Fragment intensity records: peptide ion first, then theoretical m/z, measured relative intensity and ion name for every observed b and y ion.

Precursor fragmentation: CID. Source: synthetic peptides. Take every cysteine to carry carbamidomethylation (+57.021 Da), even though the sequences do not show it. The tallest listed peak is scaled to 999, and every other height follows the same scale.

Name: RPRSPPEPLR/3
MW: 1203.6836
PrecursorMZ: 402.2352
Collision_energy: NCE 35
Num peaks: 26
175.119 384 y1
193.132 41 y3²⁺
205.635 462 b3²⁺
249.151 505 b4²⁺
254.161 202 b2
288.203 36 y2
297.677 33 b5²⁺
306.179 129 y5²⁺
354.706 420 y6²⁺
385.256 954 y3
398.222 6 y7²⁺
410.725 768 b7²⁺
459.251 179 b8²⁺
476.272 94 y8²⁺
497.294 45 b4
514.298 102 y4
515.793 999 b9²⁺
524.799 535 y9²⁺
594.347 54 b5
611.351 312 y5
691.400 20 b6
708.404 509 y6
795.436 90 y7
820.442 4 b7
917.495 4 b8
951.537 1 y8

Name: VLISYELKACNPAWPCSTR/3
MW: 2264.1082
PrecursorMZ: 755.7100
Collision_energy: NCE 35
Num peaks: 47
213.160 9 b2
262.118 1 y4²⁺
276.167 12 y2
310.645 71 y5²⁺
326.244 54 b3
363.199 24 y3
403.684 102 y6²⁺
413.276 37 b4
439.203 1 y7²⁺
487.729 207 y8²⁺
509.303 9 b9²⁺
523.229 30 y4
544.751 80 y9²⁺
576.339 62 b5
589.318 23 b10²⁺
620.282 999 y5
624.766 55 y10²⁺
646.339 79 b11²⁺
660.285 44 y11²⁺
694.866 74 b12²⁺
705.382 64 b6
724.332 167 y12²⁺
730.384 348 b13²⁺
780.874 133 y13²⁺
806.361 450 y6
818.466 84 b7
823.424 448 b14²⁺
845.395 217 y14²⁺
871.950 8 b15²⁺
877.398 43 y7
926.927 207 y15²⁺
946.561 51 b8
951.966 10 b16²⁺
970.443 504 y16²⁺
974.451 154 y8
995.482 13 b17²⁺
1017.598 46 b9
1026.985 657 y17²⁺
1046.005 6 b18²⁺
1083.527 26 y18²⁺
1088.494 35 y9
1177.629 56 b10
1248.525 4 y10
1291.672 84 b11
1319.562 5 y11
1459.761 58 b13
1645.841 19 b14

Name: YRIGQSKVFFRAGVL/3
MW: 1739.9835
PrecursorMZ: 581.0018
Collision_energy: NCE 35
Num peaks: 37
217.132 4 b3²⁺
231.170 12 y2
258.169 2 y5²⁺
288.192 2 y3
320.172 71 b2
331.703 4 y6²⁺
353.188 8 b6²⁺
359.229 9 y4
405.237 16 y7²⁺
417.235 77 b7²⁺
433.256 25 b3
454.771 23 y8²⁺
466.769 608 b8²⁺
490.277 37 b4
515.330 143 y5
518.819 35 y9²⁺
540.303 124 b9²⁺
562.335 67 y10²⁺
613.838 21 b10²⁺
618.336 188 b5
626.364 7 y11²⁺
654.875 9 y12²⁺
662.398 352 y6
691.888 49 b11²⁺
705.368 280 b6
711.417 69 y13²⁺
727.407 18 b12²⁺
755.917 124 b13²⁺
789.467 8 y14²⁺
805.452 396 b14²⁺
809.467 999 y7
833.463 327 b7
908.535 439 y8
932.531 16 b8
1036.630 7 y9
1079.600 1 b9
1123.662 3 y10

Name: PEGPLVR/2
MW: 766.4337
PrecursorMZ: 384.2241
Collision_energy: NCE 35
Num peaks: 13
175.119 44 y1
227.103 324 b2
242.666 2 y4²⁺
271.176 4 y5²⁺
274.187 12 y2
284.124 63 b3
381.177 1 b4
387.271 2 y3
484.324 89 y4
494.261 9 b5
541.346 999 y5
593.329 38 b6
670.388 212 y6

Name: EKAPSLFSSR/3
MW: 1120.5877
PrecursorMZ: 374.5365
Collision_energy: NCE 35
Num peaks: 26
131.579 3 y2²⁺
165.095 1 b3²⁺
175.095 63 y3²⁺
175.119 63 y1
248.629 999 y4²⁺
257.137 8 b5²⁺
258.145 8 b2
262.151 90 y2
305.171 480 y5²⁺
313.679 127 b6²⁺
329.182 21 b3
349.183 696 y3
387.213 117 b7²⁺
397.214 10 y7²⁺
426.235 11 b4
430.729 29 b8²⁺
432.732 32 y8²⁺
474.245 23 b9²⁺
496.251 858 y4
513.267 32 b5
609.336 222 y5
626.351 90 b6
696.367 1 y6
773.419 1 b7
860.451 1 b8
864.457 1 y8

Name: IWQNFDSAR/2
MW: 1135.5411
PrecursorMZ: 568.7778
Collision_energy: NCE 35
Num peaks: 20
175.119 14 y1
224.611 1 y4²⁺
246.156 24 y2
298.145 16 y5²⁺
300.171 440 b2
333.188 103 y3
355.167 1 y6²⁺
419.196 63 y7²⁺
428.229 137 b3
448.215 185 y4
512.236 355 y8²⁺
542.272 59 b4
595.283 125 y5
689.341 65 b5
709.326 502 y6
804.367 54 b6
837.385 999 y7
891.400 9 b7
962.437 15 b8
1023.464 30 y8

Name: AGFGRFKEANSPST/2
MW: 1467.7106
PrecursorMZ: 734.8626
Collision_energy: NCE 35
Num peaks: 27
276.134 9 b3
304.150 161 y3
333.156 5 b4
391.182 60 y4
417.204 24 y8²⁺
447.235 53 b8²⁺
489.257 77 b5
490.738 49 y9²⁺
505.225 82 y5
539.775 109 b10²⁺
576.262 57 y6
583.291 116 b11²⁺
597.299 203 y11²⁺
631.817 160 b12²⁺
636.325 75 b6
675.333 999 b13²⁺
699.344 182 y13²⁺
705.305 90 y7
764.420 189 b7
833.400 57 y8
893.463 181 b8
964.500 80 b9
980.468 49 y9
1078.543 210 b10
1136.569 16 y10
1165.575 342 b11
1193.591 34 y11